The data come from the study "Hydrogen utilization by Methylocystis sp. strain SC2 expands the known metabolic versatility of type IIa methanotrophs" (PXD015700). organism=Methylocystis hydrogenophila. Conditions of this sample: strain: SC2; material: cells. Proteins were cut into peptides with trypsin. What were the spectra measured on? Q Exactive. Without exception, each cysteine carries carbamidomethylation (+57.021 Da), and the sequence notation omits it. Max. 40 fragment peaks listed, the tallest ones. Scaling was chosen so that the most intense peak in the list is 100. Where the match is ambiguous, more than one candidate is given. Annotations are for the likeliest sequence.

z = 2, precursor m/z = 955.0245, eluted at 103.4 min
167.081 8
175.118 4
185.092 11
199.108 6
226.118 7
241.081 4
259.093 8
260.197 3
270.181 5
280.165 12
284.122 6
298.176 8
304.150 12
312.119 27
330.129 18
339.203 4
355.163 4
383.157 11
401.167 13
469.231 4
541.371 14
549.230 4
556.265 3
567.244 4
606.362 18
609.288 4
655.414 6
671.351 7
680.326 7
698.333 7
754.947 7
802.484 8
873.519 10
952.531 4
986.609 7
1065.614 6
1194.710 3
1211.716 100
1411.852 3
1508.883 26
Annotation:
- 167.081: int. PS-H2O
- 185.092: int. PS
- 226.118: int. PQ
- 241.081: b2-H2O
- 259.093: b2
- 260.197: y2
- 280.165: int. PSI-H2O
- 298.176: int. PSI
- 312.119: b3-H2O
- 330.129: b3
- 339.203: int. IPQ
- 383.157: b4-H2O
- 401.167: b4
- 541.371: y5
- 567.244: b6-H2O
- 606.362: y11^2
- 655.414: y6
- 671.351: int. PQLAFN
- 680.326: b7-H2O
- 698.333: b7
- 754.947: y14^2
- 802.484: y7
- 873.519: y8
- 986.609: y9
- 1211.716: y11
- 1508.883: y14
Assignment: EEAAPSIPQLAFNPALLK
How sure: almost certain, 99%
Formula: C88H141N21O26
Mass error: -0.6 ppm
Matched intensity: 84%
Backbone bonds with an ion: 10 of 17